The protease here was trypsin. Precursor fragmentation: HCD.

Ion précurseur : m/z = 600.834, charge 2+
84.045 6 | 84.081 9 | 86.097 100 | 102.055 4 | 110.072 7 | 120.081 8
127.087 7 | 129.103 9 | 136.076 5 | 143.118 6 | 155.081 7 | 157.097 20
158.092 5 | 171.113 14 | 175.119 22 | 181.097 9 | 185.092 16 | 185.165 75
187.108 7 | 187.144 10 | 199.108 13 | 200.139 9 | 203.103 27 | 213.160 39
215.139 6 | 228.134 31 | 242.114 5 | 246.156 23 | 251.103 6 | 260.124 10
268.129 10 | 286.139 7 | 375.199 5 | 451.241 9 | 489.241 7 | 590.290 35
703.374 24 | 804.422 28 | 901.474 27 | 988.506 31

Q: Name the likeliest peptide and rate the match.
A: LVSPTITNEAR 0.99

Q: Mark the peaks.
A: 84.045 (imm. E-H2O) | 86.097 (imm. L/I) | 102.055 (imm. E) | 157.097 (internal SP-CO) | 158.092 (y1-NH3) | 171.113 (internal PT-CO) | 175.119 (y1) | 181.097 (internal PT-H2O) | 185.092 (internal SP) | 185.165 (a2) | 187.108 (internal VS) | 187.144 (internal TI-CO) | 199.108 (internal PT) | 213.160 (b2) | 215.139 (internal TI) | 246.156 (y2) | 268.129 (internal SPT-H2O) | 286.139 (internal SPT) | 375.199 (y3) | 451.241 (y8(2+)) | 489.241 (y4) | 590.290 (y5) | 703.374 (y6) | 804.422 (y7) | 901.474 (y8) | 988.506 (y9)

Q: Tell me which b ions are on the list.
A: b2.

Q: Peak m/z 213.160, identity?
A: m/z 213.160 corresponds to b2, i.e. the first 2 residues (LV), charge 1+.